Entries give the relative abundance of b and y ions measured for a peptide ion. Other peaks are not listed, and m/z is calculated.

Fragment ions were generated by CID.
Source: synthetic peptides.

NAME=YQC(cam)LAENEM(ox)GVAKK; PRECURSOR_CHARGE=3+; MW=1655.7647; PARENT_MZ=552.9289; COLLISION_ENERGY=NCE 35
683.329;100 "y12++"
603.313;11 "y11++"
292.129;11 "b2"
747.358;7 "y13++"
546.771;6 "y10++"
275.208;4 "y2"
446.731;3 "y8++"
452.160;3 "b3"
502.335;2 "y5"
511.253;1 "y9++"
765.324;1 "b6"
649.370;1 "y6"
346.245;1 "y3"
325.189;1 "y6++"
892.456;1 "y8"
565.244;1 "b4"
636.281;1 "b5"
1092.535;1 "y10"
1021.498;1 "y9"
389.710;1 "y7++"
879.367;1 "b7"
1382.572;1 "b12"
445.313;1 "y4"
1008.409;1 "b8"
778.413;1 "y7"
251.671;1 "y5++"
1311.534;1 "b11"
1365.650;1 "y12"
1212.466;1 "b10"
223.160;1 "y4++"
1205.620;1 "y11"
1155.445;1 "b9"
//

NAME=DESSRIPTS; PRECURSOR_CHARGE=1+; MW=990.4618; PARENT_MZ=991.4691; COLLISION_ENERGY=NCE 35
876.442;100 "y8"
747.400;38 "y7"
886.427;25 "b8"
575.242;21 "b5"
688.326;12 "b6"
660.367;9 "y6"
573.336;4 "y5"
304.150;1 "y3"
785.379;1 "b7"
417.234;1 "y4"
332.109;1 "b3"
419.141;1 "b4"
//

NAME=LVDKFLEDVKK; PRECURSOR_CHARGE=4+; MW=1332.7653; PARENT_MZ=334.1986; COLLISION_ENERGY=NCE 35
374.545;100 "y9+++"
187.642;84 "y3++"
407.568;82 "y10+++"
456.282;25 "b4"
213.160;24 "b2"
480.755;21 "b8++"
275.208;7 "y2"
147.113;5 "y1"
293.504;5 "y7+++"
245.155;4 "y4++"
366.219;4 "y6++"
439.753;4 "y7++"
328.187;4 "b3"
561.314;4 "y9++"
228.644;3 "b4++"
503.800;2 "y8++"
489.303;2 "y4"
309.676;2 "y5++"
423.242;1 "b7++"
302.179;1 "b5++"
618.346;1 "y5"
374.276;1 "y3"
358.721;1 "b6++"
716.434;1 "b6"
530.290;1 "b9++"
603.350;1 "b5"
396.561;1 "b10+++"
731.430;1 "y6"
336.203;1 "y8+++"
206.787;1 "y5+++"
845.477;1 "b7"
138.108;1 "y2++"
125.430;1 "y3+++"
//

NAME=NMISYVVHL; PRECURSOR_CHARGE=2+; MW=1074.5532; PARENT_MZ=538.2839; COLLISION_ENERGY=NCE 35
717.393;100 "y6"
830.477;87 "y7"
359.175;59 "b3"
359.200;59 "y6++"
246.091;34 "b2"
472.737;26 "b8++"
481.262;22 "y8++"
630.361;17 "y5"
467.298;14 "y4"
446.207;11 "b4"
368.229;7 "y3"
269.161;5 "y2"
415.742;4 "y7++"
961.518;4 "y8"
807.407;4 "b7"
708.339;3 "b6"
944.466;3 "b8"
609.270;1 "b5"
234.152;1 "y4++"
//